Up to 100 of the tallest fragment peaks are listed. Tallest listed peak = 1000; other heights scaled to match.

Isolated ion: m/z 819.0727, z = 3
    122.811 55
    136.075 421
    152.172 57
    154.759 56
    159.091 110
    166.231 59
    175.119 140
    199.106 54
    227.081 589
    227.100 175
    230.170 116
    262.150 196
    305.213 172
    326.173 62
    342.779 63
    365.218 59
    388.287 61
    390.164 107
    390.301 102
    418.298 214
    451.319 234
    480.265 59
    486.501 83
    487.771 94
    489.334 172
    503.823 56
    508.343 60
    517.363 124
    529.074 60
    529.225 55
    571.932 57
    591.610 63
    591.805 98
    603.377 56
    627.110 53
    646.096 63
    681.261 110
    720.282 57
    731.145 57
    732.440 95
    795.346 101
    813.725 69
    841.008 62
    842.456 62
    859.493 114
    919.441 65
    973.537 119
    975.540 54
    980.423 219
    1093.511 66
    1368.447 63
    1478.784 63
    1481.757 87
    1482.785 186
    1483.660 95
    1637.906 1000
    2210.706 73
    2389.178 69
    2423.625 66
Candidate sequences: {"(+304.21)-LANQQNPEYLWIGC(+57.02)SDSR": "99%"}
Modified residues: a TMTpro tag on the N-terminus and carbamidomethylation on C14; Formula: C100[13C]7H164N28[15N]2O34S; Monoisotopic mass: 2454.1922 Da; Precursor mass error: +1.6 ppm; Bond coverage: 10 of 17; Cleavage: one end was not made by the enzyme; Stretches of unproven order: P7-Y9, W11-I12, G13-D16
Assigned peaks:
| m/z | ion |
|---|---|
| 136.075 | immonium Y |
| 159.091 | immonium W |
| 175.119 | y1 |
| 262.150 | y2 |
| 305.213 | whole tag |
| 390.164 | PEY internal |
| 390.301 | a1 |
| 418.298 | b1 |
| 489.334 | b2 |
| 603.377 | b3 |
| 681.261 | y6 |
| 859.493 | b5 |
| 973.537 | b6 |
| 980.423 | y8 |
| 1093.511 | y9 |

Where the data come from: The digestion used trypsin. Analysis was carried out on Orbitrap Exploris 480. Charge deconvolution was applied to those fragments whose charge was readable.